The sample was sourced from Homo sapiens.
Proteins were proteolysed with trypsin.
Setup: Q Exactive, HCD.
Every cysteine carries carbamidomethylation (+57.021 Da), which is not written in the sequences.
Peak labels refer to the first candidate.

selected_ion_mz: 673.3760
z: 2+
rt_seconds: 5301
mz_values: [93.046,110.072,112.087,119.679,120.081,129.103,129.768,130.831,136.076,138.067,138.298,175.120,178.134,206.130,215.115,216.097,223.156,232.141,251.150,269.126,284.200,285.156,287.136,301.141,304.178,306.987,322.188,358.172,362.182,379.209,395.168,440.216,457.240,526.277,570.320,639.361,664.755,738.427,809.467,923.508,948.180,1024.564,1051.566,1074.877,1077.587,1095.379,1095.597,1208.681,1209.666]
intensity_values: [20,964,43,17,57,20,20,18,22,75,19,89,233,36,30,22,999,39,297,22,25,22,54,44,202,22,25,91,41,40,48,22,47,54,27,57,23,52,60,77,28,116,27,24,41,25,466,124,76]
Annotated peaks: imm(H) (110.072), imm(R-NH3) (112.087), imm(F) (120.081), y1 (175.120), y2-NH3 (215.115), internal TN (216.097), a2 (223.156), y2 (232.141), b2 (251.150), internal ATN-H2O (269.126), internal NAV (285.156), internal ATN (287.136), b3-H2O (304.178), b3 (322.188), internal ATNA (358.172), y3-NH3 (362.182), y3 (379.209), y4 (526.277), y5 (639.361), y6 (738.427), y7 (809.467), y8 (923.508), y9 (1024.564), y10-H2O (1077.587), y10 (1095.597), y11 (1208.681)
Shortlist:
1) HIATNAVLFFGR	almost certain
PTMs: none; Molecular formula: C63H96N18O15; Calculated monoisotopic mass: 1344.7303 Da; Matched intensity: 82%; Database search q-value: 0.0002; From protein: Ovalbumin (SERPINB14, P01012); Location: 371-382; Organism: Gallus gallus; Neutral mass: 1344.737 Da; Residues whose order the peaks leave open: none